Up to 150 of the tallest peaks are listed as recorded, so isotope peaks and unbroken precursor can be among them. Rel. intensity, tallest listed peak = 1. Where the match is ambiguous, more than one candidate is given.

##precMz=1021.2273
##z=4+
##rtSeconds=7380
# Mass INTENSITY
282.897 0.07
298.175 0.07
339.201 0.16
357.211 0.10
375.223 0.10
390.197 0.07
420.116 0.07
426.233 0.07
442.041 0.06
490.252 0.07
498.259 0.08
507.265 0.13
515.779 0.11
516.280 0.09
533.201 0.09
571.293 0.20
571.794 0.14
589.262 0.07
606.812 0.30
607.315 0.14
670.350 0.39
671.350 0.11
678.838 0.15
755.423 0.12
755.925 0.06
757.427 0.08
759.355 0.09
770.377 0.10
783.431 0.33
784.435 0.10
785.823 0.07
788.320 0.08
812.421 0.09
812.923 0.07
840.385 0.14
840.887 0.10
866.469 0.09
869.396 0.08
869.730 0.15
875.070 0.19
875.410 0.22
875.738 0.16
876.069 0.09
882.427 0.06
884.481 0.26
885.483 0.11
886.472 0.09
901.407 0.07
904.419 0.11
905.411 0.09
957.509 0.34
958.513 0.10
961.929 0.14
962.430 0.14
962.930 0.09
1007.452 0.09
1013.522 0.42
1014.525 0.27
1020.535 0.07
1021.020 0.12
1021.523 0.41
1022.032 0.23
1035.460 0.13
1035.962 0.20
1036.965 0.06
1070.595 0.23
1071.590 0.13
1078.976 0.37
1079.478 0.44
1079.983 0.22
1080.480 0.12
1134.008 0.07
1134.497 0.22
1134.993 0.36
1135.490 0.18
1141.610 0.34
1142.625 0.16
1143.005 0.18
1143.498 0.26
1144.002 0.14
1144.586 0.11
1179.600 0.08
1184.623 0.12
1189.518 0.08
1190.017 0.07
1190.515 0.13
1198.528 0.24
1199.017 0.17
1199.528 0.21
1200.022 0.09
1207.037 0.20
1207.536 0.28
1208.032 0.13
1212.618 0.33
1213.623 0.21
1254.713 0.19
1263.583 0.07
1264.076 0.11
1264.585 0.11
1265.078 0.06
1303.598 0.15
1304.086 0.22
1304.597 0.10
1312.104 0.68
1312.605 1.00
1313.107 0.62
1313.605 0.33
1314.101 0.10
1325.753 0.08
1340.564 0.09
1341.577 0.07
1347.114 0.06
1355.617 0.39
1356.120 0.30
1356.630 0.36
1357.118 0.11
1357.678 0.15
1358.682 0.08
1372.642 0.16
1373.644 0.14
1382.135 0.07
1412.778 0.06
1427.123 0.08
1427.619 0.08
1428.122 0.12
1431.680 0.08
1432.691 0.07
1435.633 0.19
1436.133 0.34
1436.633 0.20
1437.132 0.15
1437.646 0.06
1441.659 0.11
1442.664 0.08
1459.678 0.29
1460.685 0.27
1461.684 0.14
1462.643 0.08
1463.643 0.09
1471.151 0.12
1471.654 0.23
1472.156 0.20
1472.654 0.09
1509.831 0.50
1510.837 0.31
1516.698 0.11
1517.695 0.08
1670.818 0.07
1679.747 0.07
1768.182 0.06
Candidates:
1) LGRDLDLTEQAC(cam)SPLQQSFNEYC(cam)PDIQRQEDEVK | 99%
Chemical formula: C171H269N49O63S2; Monoisotopic mass: 4080.8793 Da; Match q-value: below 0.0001; Order not fixed by the main ion series: L1-D6, N20-E21, P24-D25, I26-E30, E32-K34
Assigned peaks: 298.175 int SPL, 339.201 int PLQ, 357.211 y3-H2O, 375.223 y3, 426.233 int SPLQ, 490.252 y4, 498.259 b9-H2O 2+, 507.265 b9 2+, 571.293 b10 2+, 571.794 b10 2+ iso1, 606.812 b11 2+, 607.315 b11 2+ iso1, 670.350 b6, 671.350 b6 iso1, 678.838 y11 2+, 783.431 b7, 784.435 b7 iso1, 840.385 y13 2+, 840.887 y13 2+ iso1, 866.469 b8-H2O, 875.070 y21 3+, 875.410 y21 3+ iso1, 875.738 y21 3+ iso2, 876.069 y21 3+ iso3, 884.481 b8, 885.483 b8 iso1, 961.929 y15 2+, 962.430 y15 2+ iso1, 962.930 y15 2+ iso2, 1013.522 b9, 1014.525 b9 iso1, 1035.460 y16 2+, 1035.962 y16 2+ iso1, 1078.976 y17 2+, 1079.478 y17 2+ iso1, 1079.983 y17 2+ iso2, 1080.480 y17 2+ iso3, 1134.008 y18-H2O 2+, 1134.497 y18-NH3 2+, 1134.993 y18-NH3 2+ iso1, 1135.490 y18-NH3 2+ iso2, 1143.005 y18 2+, 1143.498 y18 2+ iso1, 1144.002 y18 2+ iso2, 1144.586 y9, 1184.623 a11, 1198.528 y19-NH3 2+, 1207.037 y19 2+, 1207.536 y19 2+ iso1, 1208.032 y19 2+ iso2, 1212.618 b11, 1213.623 b11 iso1, 1263.583 y20 2+, 1264.076 y20 2+ iso1, 1264.585 y20 2+ iso2, 1265.078 y20 2+ iso3, 1303.598 y21-NH3 2+, 1312.104 y21 2+, 1312.605 y21 2+ iso1, 1313.107 y21 2+ iso2, 1313.605 y21 2+ iso3, 1347.114 y22-NH3 2+, 1355.617 y22 2+, 1356.120 y22 2+ iso1, 1356.630 y22 2+ iso2, 1372.642 b12, 1373.644 b12 iso1, 1427.123 y23-NH3 2+, 1427.619 y23-NH3 2+ iso1, 1428.122 y23-NH3 2+ iso2, 1431.680 a13, 1432.691 a13 iso1, 1435.633 y23 2+, 1436.133 y23 2+ iso1, 1436.633 y23 2+ iso2, 1437.132 y23 2+ iso3, 1441.659 b13-H2O, 1442.664 b13-H2O iso1, 1459.678 b13, 1460.685 b13 iso1, 1461.684 b13 iso2, 1462.643 y24-NH3 2+, 1471.151 y24 2+, 1471.654 y24 2+ iso1, 1472.156 y24 2+ iso2, 1472.654 y24 2+ iso3, 1516.698 y12, 1517.695 y12 iso1, 1679.747 y13

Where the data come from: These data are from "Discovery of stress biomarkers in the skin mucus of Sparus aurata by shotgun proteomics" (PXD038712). Sample: Sparus aurata. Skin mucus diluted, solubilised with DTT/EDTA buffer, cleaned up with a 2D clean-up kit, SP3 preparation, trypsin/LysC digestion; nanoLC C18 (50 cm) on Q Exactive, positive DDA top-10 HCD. Sample details: material: skin mucus; treatment: hypoxia. The peptides come from proteins digested with trypsin. Mass spectrometer: Q Exactive.